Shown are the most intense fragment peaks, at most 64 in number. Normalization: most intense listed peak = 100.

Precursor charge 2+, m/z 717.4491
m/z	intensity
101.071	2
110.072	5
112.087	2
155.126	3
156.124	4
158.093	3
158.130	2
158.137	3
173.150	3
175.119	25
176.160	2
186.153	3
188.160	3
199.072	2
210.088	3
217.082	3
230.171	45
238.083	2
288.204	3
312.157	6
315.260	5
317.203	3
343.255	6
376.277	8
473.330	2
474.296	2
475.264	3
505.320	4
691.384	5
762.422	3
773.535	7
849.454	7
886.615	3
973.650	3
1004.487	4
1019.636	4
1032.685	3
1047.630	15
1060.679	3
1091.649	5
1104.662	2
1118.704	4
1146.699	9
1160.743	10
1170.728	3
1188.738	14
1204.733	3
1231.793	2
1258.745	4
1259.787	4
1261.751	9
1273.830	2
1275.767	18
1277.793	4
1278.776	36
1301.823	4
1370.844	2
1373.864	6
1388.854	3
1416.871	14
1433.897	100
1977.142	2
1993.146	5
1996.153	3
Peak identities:
- y1+ +R, 175.119
- y2+ +L, 288.204
- y7+, 1091.649
- b1+ +[+229.1629]-I, 343.255
- b2+ +M, 474.296
- b5+ +K[+229.1629]SE, 1047.630
- b6+ +V, 1146.699
- b7+ +L, 1259.787
- y1-NH3+, 158.093
- a1+, 315.260
- a5+, 1019.636
- a6+, 1118.704
- a7+, 1231.793
- parent+, 1433.897
- imm(R-NH3), 112.087
- intact tag, 230.171
Putative IDs:
1) [+229.1629]-IMK[+229.1629]SEVLR | 95%
PTMs: a TMT 6/10/11-plex tag on the N-terminus and a TMT 6/10/11-plex tag on K3
Intensity explained: 48%
Backbone bonds with an ion: 5 of 7
From protein: 26S proteasome regulatory subunit 6A (PSMC3, P17980)

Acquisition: The sample analysed here came from Homo sapiens. Experimental condition: strain: iPSC line with NKX2-1 GFP and SFTPC tdTomato reporters; material: iPSC-derived alveolar epithelial type 2 cells; genotype: doxycycline-inducible KRAS G12D in AAVS1; extract: whole proteome; tmt mix: doxycycline vs vehicle. enzyme=trypsin. The instrument was Q Exactive HF-X. The software merged each recognised isotope cluster into one peak at charge 1.